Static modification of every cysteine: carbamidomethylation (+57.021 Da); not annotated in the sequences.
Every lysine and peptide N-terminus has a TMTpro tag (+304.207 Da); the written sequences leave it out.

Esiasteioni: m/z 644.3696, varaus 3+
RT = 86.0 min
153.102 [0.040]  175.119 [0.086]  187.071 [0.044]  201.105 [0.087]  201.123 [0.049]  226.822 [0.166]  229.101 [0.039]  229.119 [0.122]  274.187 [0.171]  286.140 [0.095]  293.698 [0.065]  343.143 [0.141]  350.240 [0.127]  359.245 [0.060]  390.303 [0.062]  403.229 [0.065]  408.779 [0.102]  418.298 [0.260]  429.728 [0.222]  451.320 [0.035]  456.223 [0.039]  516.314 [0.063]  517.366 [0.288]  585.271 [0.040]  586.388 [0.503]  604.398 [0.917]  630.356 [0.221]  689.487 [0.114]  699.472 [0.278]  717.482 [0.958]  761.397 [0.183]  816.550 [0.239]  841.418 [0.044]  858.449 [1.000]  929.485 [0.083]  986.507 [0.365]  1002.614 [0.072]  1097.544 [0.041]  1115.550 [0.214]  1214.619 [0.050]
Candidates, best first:
#1 LVSIVEGAPMNIEVR | toss-up
#2 LVSLVEGAPMNIEVR | toss-up
The sequence fits with Ile and with Leu.
Observed mass: 1930.087 Da
Assignments for the leading candidate: 175.119 y(1) | 274.187 y(2) | 403.229 y(3) | 516.314 y(4) | 630.356 y(5) | 761.397 y(6) | 858.449 y(7) | 429.728 y(7)(2+) | 929.485 y(8) | 986.507 y(9) | 1115.550 y(10) | 1214.619 y(11) | 418.298 b(1) | 517.366 b(2) | 604.398 b(3) | 717.482 b(4) | 816.550 b(5) | 1002.614 b(7) | 841.418 y(7)-NH3 | 1097.544 y(10)-H2O | 586.388 b(3)-H2O | 699.472 b(4)-H2O | 390.303 a(1) | 689.487 a(4) | 187.071 internal EG | 201.105 internal PM-CO | 201.123 internal SI | 229.101 internal PM | 229.119 internal VE | 286.140 internal VEG | 343.143 internal PMN | 456.223 internal PMNI | 585.271 internal PMNIE

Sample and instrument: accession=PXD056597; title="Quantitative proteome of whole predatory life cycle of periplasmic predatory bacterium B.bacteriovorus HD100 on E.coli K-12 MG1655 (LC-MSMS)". The sample comes from Bdellovibrio bacteriovorus HD100. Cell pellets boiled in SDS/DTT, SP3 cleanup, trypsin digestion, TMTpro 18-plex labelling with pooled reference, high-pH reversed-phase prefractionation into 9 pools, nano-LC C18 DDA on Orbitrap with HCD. Sample details: strain: HD100 and K-12 MG1655; material: cell pellet; genotype: wild type; medium: Ca/HEPES buffer. The proteins were cleaved with trypsin. MS used: Orbitrap Fusion Lumos.